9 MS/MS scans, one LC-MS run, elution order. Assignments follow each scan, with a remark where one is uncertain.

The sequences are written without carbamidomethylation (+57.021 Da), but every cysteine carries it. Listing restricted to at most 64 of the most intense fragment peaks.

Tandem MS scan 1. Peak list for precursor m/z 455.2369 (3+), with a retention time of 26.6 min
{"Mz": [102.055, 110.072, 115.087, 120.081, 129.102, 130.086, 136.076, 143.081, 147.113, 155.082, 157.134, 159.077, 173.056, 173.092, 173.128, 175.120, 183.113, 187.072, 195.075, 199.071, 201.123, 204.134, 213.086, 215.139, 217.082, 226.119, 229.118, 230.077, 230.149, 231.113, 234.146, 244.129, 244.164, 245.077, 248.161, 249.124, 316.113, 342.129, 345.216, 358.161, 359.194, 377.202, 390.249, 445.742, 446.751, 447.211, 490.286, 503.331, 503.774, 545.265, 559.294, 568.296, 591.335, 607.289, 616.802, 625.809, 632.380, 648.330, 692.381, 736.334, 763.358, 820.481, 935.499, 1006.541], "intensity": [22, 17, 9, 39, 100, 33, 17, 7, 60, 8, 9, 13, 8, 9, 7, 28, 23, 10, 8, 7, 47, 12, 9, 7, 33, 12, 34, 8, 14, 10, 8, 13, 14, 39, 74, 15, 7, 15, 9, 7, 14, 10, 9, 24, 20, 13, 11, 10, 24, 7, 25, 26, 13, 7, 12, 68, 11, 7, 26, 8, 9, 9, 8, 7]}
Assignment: LDEADKTTIETK
Estimated probability: 0.99
Alternative assignments: -
Intensity explained: 64%; From protein: Molecular chaperones HSP70/HSC70, HSP70 superfamily (HSP, D7FZN2); Residues: 565-576
Ion assignments:
| m/z | ion |
|---|---|
| 147.113 | y1 |
| 248.161 | y2 |
| 377.202 | y3 |
| 490.286 | y4 |
| 591.335 | y5 |
| 692.381 | y6 |
| 820.481 | y7 |
| 935.499 | y8 |
| 1006.541 | y9 |
| 503.774 | y9²⁺ |
| 568.296 | y10²⁺ |
| 625.809 | y11²⁺ |
| 229.118 | b2 |
| 358.161 | b3 |
| 129.102 | y1-H2O |
| 130.086 | y1-NH3 |
| 230.149 | y2-H2O |
| 359.194 | y3-H2O |
| 559.294 | y10-H2O²⁺ |
| 616.802 | y11-H2O²⁺ |
| 201.123 | a2 |
| 159.077 | internal AD-CO |
| 187.072 | internal AD |
| 215.139 | internal TI |
| 217.082 | internal DE-CO |
| 244.129 | internal DK |
| 245.077 | internal DE |
| 316.113 | internal DEA |
| 102.055 | imm E |

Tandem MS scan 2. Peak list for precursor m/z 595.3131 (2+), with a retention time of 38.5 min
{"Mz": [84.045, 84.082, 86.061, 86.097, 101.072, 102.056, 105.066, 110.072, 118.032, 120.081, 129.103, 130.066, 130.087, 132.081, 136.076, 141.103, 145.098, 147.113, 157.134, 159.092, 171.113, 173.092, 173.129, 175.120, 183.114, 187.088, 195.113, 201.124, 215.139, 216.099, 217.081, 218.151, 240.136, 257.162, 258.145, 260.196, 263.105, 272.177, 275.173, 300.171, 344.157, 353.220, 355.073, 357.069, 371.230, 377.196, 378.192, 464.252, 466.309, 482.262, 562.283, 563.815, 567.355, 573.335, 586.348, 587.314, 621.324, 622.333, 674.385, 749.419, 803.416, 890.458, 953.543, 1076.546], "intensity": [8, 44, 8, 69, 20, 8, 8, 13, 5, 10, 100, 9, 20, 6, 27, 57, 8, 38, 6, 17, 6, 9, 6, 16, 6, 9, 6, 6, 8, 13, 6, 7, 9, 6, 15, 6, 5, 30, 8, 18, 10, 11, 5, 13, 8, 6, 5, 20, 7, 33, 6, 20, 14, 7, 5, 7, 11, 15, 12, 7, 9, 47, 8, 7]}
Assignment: IWSETGQQIK
Estimated probability: 0.99
Alternative assignments: -
Intensity explained: 48%; From protein: Phospholipase A-2-activating protein (Esi_0088_0027, D7G8A6); Residues: 190-199
Ion assignments:
| m/z | ion |
|---|---|
| 147.113 | y1 |
| 260.196 | y2 |
| 573.335 | y5 |
| 674.385 | y6 |
| 803.416 | y7 |
| 890.458 | y8 |
| 1076.546 | y9 |
| 300.171 | b2 |
| 129.103 | y1-H2O |
| 130.087 | y1-NH3 |
| 371.230 | y3-NH3 |
| 272.177 | a2 |
| 84.045 | imm E-H2O |
| 84.082 | imm K-NH3 |
| 86.097 | imm L/I |
| 101.072 | imm Q |
| 102.056 | imm E |
| 159.092 | imm W |

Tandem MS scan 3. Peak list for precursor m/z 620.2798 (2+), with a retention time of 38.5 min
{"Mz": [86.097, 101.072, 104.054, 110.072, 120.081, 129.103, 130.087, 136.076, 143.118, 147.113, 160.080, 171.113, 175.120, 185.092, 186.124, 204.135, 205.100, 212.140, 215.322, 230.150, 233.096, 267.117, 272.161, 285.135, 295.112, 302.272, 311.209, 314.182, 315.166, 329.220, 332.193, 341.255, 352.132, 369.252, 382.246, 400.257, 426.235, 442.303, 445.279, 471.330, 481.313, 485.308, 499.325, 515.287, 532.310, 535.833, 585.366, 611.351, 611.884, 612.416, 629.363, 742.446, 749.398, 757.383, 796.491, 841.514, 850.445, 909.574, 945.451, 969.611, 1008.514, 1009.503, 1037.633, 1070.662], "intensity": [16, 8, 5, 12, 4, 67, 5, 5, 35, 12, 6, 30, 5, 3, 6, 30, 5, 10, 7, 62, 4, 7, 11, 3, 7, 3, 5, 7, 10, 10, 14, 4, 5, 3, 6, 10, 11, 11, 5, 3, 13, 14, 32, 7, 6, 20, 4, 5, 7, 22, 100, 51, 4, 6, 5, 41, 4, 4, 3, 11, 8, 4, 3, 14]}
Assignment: M(ox)FGMGGGAPAEAK
Estimated probability: 0.90
Alternative assignments: -
Intensity explained: 15%; From protein: ZNF598/HEL2 PAH domain-containing protein (Esi_0638_0005, D7G5E7); Residues: 667-679
Ion assignments:
| m/z | ion |
|---|---|
| 147.113 | y1 |
| 515.287 | y5 |
| 757.383 | y9 |
| 945.451 | y11 |
| 295.112 | b2 |
| 352.132 | b3 |
| 129.103 | y1-H2O |
| 130.087 | y1-NH3 |
| 267.117 | a2 |
| 104.054 | imm M |
| 120.081 | imm F |

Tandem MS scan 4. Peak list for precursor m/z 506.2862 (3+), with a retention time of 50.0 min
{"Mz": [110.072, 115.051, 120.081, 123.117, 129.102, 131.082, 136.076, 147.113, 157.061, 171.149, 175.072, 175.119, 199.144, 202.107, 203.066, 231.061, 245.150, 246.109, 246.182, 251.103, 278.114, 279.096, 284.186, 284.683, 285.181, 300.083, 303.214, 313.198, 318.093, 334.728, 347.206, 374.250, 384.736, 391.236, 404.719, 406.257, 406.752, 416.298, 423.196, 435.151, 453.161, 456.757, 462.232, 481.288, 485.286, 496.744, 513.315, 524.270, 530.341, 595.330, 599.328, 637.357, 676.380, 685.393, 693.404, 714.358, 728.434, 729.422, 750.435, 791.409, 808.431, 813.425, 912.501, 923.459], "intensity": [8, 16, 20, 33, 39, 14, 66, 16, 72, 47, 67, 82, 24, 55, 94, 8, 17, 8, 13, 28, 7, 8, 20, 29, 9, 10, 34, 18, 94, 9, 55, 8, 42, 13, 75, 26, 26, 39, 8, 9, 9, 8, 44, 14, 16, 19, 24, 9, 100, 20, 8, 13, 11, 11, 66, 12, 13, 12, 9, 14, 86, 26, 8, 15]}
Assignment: RGVPANATLLYDVK
Estimated probability: 0.90
Alternative assignments: -
Intensity explained: 12%; From protein: peptidylprolyl isomerase (Esi_0059_0047, D8LQ53); Residues: 329-342
Ion assignments:
| m/z | ion |
|---|---|
| 147.113 | y1 |
| 246.182 | y2 |
| 524.270 | y4 |
| 637.357 | y5 |
| 750.435 | y6 |
| 313.198 | b3 |
| 481.288 | b5 |
| 595.330 | b6 |
| 129.102 | y1-H2O |
| 136.076 | imm Y |

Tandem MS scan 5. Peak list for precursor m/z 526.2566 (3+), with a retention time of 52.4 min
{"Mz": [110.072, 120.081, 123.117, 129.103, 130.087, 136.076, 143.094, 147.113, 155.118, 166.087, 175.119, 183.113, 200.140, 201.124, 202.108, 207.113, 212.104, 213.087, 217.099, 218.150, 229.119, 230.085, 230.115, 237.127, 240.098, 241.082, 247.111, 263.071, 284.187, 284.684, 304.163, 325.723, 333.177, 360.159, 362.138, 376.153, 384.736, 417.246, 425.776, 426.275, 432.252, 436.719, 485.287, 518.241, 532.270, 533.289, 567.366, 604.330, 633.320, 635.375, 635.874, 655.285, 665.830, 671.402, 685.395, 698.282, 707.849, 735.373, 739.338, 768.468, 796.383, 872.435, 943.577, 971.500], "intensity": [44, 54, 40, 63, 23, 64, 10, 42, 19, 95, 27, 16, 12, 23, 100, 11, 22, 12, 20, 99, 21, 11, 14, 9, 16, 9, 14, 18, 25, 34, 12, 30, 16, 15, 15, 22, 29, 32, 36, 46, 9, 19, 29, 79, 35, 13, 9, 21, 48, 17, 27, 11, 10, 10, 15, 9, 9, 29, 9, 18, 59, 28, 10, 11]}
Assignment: VM(ox)DLMVHMATVDAK
Estimated probability: 0.99
Alternative assignments: -
Intensity explained: 30%; From protein: Glyceraldehyde-3-phosphate dehydrogenase (GAP, D7FSU9); Residues: 367-380
Ion assignments:
| m/z | ion |
|---|---|
| 147.113 | y1 |
| 218.150 | y2 |
| 333.177 | y3 |
| 533.289 | y5 |
| 604.330 | y6 |
| 735.373 | y7 |
| 872.435 | y8 |
| 436.719 | y8²⁺ |
| 971.500 | y9 |
| 665.830 | y12²⁺ |
| 247.111 | b2 |
| 362.138 | b3 |
| 129.103 | y1-H2O |
| 130.087 | y1-NH3 |
| 200.140 | y2-H2O |
| 201.124 | y2-NH3 |
| 183.113 | b2-CH4SO |
| 360.159 | internal DLM |
| 376.153 | internal M(ox)DL |
| 110.072 | imm H |

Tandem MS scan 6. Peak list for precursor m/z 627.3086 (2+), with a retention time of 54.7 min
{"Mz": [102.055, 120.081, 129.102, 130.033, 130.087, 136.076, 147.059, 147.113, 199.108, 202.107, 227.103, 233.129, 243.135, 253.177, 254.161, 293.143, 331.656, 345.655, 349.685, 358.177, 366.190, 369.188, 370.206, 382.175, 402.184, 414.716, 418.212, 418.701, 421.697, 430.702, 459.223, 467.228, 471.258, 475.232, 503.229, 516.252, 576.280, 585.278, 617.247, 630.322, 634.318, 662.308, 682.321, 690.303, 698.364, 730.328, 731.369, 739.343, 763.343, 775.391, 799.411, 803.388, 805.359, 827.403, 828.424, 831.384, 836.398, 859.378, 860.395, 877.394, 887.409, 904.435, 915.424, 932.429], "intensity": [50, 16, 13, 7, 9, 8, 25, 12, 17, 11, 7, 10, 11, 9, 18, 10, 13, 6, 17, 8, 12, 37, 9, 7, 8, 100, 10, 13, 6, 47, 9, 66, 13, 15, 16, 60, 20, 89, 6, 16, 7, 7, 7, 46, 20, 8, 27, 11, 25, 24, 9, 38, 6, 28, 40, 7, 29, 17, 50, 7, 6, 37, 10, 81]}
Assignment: VAM(ox)DVAEVFEK
Estimated probability: 0.60
Alternative assignments: other (confidence 0.40)
Ion assignments:
| m/z | ion |
|---|---|
| 147.113 | y1 |
| 831.384 | b8 |
| 129.102 | y1-H2O |
| 130.087 | y1-NH3 |
| 634.318 | y5-NH3 |
| 585.278 | b6-H2O |
| 102.055 | imm E |
| 120.081 | imm F |

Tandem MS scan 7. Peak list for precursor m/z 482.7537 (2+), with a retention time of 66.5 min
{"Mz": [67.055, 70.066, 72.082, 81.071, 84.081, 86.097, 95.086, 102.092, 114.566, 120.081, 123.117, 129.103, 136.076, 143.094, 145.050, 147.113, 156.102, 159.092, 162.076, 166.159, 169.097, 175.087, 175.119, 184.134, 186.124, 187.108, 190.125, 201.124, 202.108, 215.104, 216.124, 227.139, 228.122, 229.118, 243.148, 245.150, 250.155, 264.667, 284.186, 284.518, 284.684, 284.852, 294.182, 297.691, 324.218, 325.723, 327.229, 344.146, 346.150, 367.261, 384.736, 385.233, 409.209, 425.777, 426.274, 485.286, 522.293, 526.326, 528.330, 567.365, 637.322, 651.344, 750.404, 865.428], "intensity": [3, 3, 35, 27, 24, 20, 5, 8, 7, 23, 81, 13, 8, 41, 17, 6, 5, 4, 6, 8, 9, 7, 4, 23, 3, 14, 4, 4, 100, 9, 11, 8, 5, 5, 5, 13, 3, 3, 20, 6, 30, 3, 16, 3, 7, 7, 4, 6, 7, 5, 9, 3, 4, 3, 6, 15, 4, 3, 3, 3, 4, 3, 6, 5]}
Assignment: VDLDLDFK
Estimated probability: 0.99
Alternative assignments: -
Intensity explained: 24%; From protein: Heat shock protein 40 (Hsp, D8LFN1); Residues: 223-230
Ion assignments:
| m/z | ion |
|---|---|
| 147.113 | y1 |
| 294.182 | y2 |
| 409.209 | y3 |
| 522.293 | y4 |
| 637.322 | y5 |
| 750.404 | y6 |
| 865.428 | y7 |
| 215.104 | b2 |
| 129.103 | y1-H2O |
| 187.108 | a2 |
| 72.082 | imm V |
| 84.081 | imm K-NH3 |
| 86.097 | imm L/I |
| 120.081 | imm F |

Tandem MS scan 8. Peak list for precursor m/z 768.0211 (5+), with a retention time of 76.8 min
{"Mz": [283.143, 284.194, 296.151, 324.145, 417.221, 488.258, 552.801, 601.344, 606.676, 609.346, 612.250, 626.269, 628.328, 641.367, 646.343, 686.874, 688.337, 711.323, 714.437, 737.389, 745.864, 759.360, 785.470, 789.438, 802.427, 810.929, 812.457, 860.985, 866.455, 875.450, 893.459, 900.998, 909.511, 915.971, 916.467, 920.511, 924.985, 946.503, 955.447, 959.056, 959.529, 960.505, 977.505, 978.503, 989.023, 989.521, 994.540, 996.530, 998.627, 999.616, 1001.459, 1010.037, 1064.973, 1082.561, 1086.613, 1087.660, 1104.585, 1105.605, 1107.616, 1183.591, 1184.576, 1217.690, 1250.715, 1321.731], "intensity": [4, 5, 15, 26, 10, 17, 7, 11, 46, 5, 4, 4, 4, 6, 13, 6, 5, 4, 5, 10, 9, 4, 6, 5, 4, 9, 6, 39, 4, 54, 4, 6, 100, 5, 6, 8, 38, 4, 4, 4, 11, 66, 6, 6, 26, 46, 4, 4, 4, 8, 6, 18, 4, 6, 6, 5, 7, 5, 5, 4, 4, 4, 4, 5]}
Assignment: IRLEEPQGALHQTFEVAVPPGVRPGQPFALIAGGQR
Estimated probability: 0.90
Alternative assignments: -
Intensity explained: 61%; From protein: HECT-type E3 ubiquitin transferase (Esi_0163_0054, D7FM40); Residues: 175-210
Ion assignments:
| m/z | ion |
|---|---|
| 417.221 | y4 |
| 488.258 | y5 |
| 601.344 | y6 |
| 785.470 | y8 |
| 812.457 | y16²⁺ |
| 860.985 | y17²⁺ |
| 909.511 | y18²⁺ |
| 606.676 | y18³⁺ |
| 641.367 | b5 |
| 994.540 | b9 |
| 1107.616 | b10 |
| 686.874 | b12²⁺ |
| 737.389 | b13²⁺ |
| 810.929 | b14²⁺ |
| 875.450 | b15²⁺ |
| 924.985 | b16²⁺ |
| 960.505 | b17²⁺ |
| 1010.037 | b18²⁺ |
| 900.998 | y18-NH3²⁺ |
| 977.505 | b9-NH3 |
| 915.971 | b16-H2O²⁺ |
| 916.467 | b16-NH3²⁺ |
| 283.143 | internal PQG |
| 978.503 | b9-NH3 isotope |

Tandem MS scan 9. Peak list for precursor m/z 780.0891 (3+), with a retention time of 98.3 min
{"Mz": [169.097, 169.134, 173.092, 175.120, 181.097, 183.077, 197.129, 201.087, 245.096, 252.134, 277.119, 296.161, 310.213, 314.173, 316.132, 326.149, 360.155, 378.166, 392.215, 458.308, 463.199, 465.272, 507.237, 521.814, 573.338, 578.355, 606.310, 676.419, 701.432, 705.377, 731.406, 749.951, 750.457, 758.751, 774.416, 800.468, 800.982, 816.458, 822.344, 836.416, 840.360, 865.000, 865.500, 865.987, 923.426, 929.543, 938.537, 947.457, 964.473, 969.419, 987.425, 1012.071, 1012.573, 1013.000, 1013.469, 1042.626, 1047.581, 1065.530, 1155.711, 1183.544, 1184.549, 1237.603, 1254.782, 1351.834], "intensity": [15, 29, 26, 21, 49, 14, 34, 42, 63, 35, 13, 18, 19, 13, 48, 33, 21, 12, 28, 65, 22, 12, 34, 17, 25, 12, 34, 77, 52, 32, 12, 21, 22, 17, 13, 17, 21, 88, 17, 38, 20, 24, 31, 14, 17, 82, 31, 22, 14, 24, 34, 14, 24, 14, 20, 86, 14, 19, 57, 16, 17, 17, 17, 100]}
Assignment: M(ox)PAFFETFPVILIDKDGIIR
Estimated probability: 0.99
Alternative assignments: -
Intensity explained: 75%; From protein: Photosystem II CP47 reaction center protein (psbB, D1J718); Residues: 360-379
Ion assignments:
| m/z | ion |
|---|---|
| 175.120 | y1 |
| 458.308 | y4 |
| 573.338 | y5 |
| 701.432 | y6 |
| 816.458 | y7 |
| 929.543 | y8 |
| 465.272 | y8²⁺ |
| 1042.626 | y9 |
| 521.814 | y9²⁺ |
| 1155.711 | y10 |
| 578.355 | y10²⁺ |
| 1254.782 | y11 |
| 1351.834 | y12 |
| 676.419 | y12²⁺ |
| 749.951 | y13²⁺ |
| 800.468 | y14²⁺ |
| 865.000 | y15²⁺ |
| 938.537 | y16²⁺ |
| 1012.071 | y17²⁺ |
| 1047.581 | y18²⁺ |
| 245.096 | b2 |
| 316.132 | b3 |
| 463.199 | b4 |
| 840.360 | b7 |
| 987.425 | b8 |
| 1183.544 | b10 |
| 181.097 | b2-CH4SO |
| 252.134 | b3-CH4SO |
| 822.344 | b7-H2O |
| 923.426 | b8-CH4SO |
| 969.419 | b8-H2O |
| 774.416 | precursor-NH3³⁺ |
| 169.097 | internal PA |
| 169.134 | internal PV-CO |
| 197.129 | internal PV |
| 277.119 | internal FE |
| 310.213 | internal PVI |
| 360.155 | internal FET-H2O |
| 378.166 | internal FET |
| 750.457 | y13²⁺ isotope |
| 865.500 | y15²⁺ isotope |
| 1012.573 | y17²⁺ isotope |
| 1184.549 | b10 isotope |
Probably co-isolated: EALMTTVHAM(ox)TATQMVVDGTSK, 3+, precursor 780.04. Ions: b2 201.087, b3 314.173, y4 392.215, y6 606.310, y7 705.377, y8 836.416, y9 964.473, y10 1065.530, y12 1237.603

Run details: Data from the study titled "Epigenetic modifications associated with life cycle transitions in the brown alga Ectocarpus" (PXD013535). The origin of the sample is Ectocarpus siliculosus. Experimental condition: strain: Ec32; material: histones from isolated nuclei; extract: acid-extracted histones, SDS-PAGE gel band, protease digest. Digestion of the proteins employed trypsin. Recorded with HCD fragmentation (instrument: Q Exactive HF-X).